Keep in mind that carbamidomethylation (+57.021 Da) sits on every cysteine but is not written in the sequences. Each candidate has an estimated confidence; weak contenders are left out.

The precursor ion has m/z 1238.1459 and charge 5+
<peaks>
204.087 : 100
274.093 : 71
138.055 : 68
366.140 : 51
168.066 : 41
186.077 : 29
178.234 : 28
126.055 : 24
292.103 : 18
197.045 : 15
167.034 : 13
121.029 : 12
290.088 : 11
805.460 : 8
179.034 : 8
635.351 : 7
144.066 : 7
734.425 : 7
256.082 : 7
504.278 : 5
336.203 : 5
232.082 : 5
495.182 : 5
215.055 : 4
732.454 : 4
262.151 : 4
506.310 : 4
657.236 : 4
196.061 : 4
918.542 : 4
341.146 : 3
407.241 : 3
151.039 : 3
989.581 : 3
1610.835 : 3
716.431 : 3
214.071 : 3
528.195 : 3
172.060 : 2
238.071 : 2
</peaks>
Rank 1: unidentified
Measured neutral mass: 6185.693 Da

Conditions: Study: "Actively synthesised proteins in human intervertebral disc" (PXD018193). The biological source of the sample is Homo sapiens. Disc explants cultured 7 days in hypoxia with Arg6/Lys4 SILAC medium; pulverised, GuHCl extraction, ethanol precipitation, TCEP/iodoacetamide, Trypsin/LysC digestion; nanoLC C18 50 cm, Orbitrap Fusion Lumos positive DDA HCD. Sample conditions: material: annulus fibrosus; clinical group: adolescent idiopathic scoliosis (young, non-degenerated); treatment: ex vivo explant culture with heavy arginine and lysine in hypoxia (1% oxygen); time: 7 days; medium: arginine- and lysine-free alpha-MEM with 10% dialysed FBS, Arg6 and Lys4. The digest was prepared with trypsin. Data were collected with HCD fragmentation on Orbitrap Fusion Lumos.